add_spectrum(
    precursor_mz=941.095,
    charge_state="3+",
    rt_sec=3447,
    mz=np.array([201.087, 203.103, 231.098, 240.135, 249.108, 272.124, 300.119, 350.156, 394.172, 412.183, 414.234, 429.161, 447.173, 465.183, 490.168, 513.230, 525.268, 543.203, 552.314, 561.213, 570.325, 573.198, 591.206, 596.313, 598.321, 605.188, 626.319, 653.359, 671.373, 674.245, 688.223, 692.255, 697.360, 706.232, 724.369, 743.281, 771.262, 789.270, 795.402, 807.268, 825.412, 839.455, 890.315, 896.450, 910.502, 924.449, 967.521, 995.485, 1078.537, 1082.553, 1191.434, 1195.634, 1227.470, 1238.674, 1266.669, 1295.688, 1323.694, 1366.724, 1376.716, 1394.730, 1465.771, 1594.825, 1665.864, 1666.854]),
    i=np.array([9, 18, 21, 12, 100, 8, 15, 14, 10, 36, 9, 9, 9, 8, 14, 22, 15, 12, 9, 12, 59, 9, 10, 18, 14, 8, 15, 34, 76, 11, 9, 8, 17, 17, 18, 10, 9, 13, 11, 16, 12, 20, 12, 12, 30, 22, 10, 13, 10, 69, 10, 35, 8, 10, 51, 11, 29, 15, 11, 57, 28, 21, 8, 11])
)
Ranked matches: {"GKVEGVTPAAGDIAGAAEATTDGDAMDTTE": "confident"}
PTMs: none
Monoisotopic mass: 2820.2607 Da
Bond coverage: 15 of 29
From protein: U-box domain-containing protein (SMACR_04077, A0A8S8ZK50)
Location: 1074-1103
Taxon: Sordaria macrospora
Measured neutral mass: 2820.263 Da
Peaks accounted for: 201.087 internal AE, 203.103 internal TT, 231.098 y2-H2O, 240.135 internal PAA, 249.108 y2, 272.124 internal AAE, 350.156 y3, 412.183 internal PAAGD, 414.234 b4, 447.173 y4-H2O, 465.183 y4, 525.268 internal PAAGDI, 552.314 b6-H2O, 570.325 b6, 598.321 b13 2+, 653.359 b7-H2O, 671.373 b7, 910.502 b10, 967.521 b11, 1082.553 b12, 1195.634 b13, 1227.470 y12, 1238.674 a14, 1266.669 b14, 1323.694 b15, 1376.716 b16-H2O, 1394.730 b16, 1465.771 b17

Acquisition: In terms of species, the sample is from Sordaria macrospora. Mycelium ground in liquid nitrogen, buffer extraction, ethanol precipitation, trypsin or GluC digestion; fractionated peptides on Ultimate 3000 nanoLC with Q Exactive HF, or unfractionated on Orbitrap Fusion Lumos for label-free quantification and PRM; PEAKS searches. Conditions of this sample: strain: R19027 (wild type); genotype: wild type; genome: PRJNA391581; material: mycelium; time: 7 days; medium: BMM liquid medium; method: trypsin digestion, pH 8. Cleavage enzyme: trypsin.